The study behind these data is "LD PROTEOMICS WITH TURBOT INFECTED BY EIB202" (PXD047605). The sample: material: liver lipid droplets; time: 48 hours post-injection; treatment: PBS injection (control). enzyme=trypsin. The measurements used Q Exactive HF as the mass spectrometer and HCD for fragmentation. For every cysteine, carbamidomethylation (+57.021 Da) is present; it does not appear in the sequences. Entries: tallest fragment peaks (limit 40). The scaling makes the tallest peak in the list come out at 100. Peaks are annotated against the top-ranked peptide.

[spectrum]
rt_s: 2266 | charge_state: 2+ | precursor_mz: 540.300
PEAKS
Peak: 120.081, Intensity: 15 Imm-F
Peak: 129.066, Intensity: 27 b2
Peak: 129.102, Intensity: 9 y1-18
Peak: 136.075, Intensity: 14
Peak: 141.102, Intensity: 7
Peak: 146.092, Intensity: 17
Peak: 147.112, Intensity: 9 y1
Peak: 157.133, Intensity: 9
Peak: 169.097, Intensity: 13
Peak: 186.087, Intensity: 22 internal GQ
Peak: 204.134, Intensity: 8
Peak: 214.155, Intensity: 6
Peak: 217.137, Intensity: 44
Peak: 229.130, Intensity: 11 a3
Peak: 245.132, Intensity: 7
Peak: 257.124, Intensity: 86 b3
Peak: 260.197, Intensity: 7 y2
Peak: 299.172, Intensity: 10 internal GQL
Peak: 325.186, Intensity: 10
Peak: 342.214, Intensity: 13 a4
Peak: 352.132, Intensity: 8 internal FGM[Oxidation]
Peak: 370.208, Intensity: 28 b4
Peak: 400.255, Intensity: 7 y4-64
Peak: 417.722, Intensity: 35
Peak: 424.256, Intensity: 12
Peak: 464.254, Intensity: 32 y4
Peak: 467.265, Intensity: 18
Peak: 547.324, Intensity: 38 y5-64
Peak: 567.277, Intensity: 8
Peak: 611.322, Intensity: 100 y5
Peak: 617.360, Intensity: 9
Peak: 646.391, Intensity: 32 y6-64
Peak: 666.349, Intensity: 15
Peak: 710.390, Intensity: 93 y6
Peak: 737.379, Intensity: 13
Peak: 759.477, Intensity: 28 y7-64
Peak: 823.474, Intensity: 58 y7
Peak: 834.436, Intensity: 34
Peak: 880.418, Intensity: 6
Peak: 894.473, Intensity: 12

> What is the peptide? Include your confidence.
AGQLVFGM[Oxidation]LK (99%)

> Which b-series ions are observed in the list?
b2, b3 and b4.

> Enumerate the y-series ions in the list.
y1, y2, y4, y5, y6 and y7.